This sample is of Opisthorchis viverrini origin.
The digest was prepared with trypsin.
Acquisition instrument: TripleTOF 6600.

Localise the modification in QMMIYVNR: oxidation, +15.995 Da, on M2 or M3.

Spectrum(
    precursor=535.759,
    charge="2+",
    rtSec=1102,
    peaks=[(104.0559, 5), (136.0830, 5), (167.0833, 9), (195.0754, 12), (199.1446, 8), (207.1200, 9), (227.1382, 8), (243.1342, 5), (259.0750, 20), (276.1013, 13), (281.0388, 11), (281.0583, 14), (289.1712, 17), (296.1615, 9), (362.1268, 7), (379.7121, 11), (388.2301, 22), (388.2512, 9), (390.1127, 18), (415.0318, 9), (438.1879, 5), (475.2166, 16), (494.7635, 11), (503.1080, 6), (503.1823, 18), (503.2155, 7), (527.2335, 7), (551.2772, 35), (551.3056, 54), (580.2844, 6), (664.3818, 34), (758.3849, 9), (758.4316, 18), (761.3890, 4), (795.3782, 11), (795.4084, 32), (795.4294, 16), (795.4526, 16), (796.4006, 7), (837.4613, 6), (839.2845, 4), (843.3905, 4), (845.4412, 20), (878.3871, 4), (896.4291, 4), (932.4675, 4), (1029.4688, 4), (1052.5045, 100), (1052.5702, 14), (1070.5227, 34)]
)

Modification at M2 explains b2 at 276.1013 and y6 at 795.4084; modification at M3 does not. The answer is M2, corresponding to QM(+15.99)MIYVNR.

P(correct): 0.99
Annotation:
104.0559	imm(M)
259.0750	b2-17
276.1013	b2
289.1712	y2
388.2301	y3
390.1127	b3-17
503.2155	b4-17
527.2335	precursor-17^2
551.3056	y4
664.3818	y5
795.4084	y6
796.4006	y6 M+1
878.3871	b7-18
896.4291	b7
1070.5227	precursor